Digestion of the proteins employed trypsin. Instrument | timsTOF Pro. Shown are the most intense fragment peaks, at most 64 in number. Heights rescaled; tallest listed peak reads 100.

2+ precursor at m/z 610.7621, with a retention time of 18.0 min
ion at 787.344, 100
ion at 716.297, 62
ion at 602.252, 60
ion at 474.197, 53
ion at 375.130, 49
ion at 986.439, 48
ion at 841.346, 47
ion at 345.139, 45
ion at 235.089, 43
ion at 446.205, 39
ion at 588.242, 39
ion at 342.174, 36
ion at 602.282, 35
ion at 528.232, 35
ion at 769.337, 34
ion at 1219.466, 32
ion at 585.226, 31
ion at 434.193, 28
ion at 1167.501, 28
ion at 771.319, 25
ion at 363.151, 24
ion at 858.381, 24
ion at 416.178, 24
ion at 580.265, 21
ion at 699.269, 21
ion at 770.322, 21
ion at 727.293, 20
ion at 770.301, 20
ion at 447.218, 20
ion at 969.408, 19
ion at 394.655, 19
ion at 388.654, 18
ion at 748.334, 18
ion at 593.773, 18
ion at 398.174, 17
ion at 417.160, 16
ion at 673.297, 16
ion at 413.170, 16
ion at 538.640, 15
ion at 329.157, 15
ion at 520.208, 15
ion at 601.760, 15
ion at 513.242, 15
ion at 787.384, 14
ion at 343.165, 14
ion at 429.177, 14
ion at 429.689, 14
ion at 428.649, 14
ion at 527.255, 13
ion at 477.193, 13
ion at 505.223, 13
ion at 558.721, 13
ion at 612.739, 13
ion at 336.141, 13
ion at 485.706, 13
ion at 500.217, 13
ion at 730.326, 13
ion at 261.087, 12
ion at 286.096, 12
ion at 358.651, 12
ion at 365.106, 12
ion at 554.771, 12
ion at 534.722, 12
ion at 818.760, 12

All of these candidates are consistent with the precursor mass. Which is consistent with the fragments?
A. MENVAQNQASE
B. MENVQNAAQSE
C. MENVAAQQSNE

Selected: B, MENVQNAAQSE. Tally of matched b and y ions: 8 for A, 12 for B and 4 for C.

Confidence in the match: 0.99
Peak assignments: y(2)+ 235.089, b(2)+ 261.087, int(NVQ) 342.174, y(3)-H2O+ 345.139, y(3)+ 363.151, b(3)+ 375.130, y(4)-H2O+ 416.178, y(4)-NH3+ 417.160, y(4)+ 434.193, a(4)+ 446.205, b(4)+ 474.197, y(5)+ 505.223, b(5)-NH3+ 585.226, precursor-H2O++ 601.760, b(5)+ 602.252, b(6)-NH3+ 699.269, b(6)+ 716.297, b(7)-H2O+ 769.337, b(7)-NH3+ 770.322, b(7)+ 787.344, b(8)-NH3+ 841.346, b(8)+ 858.381, b(9)-NH3+ 969.408, b(9)+ 986.439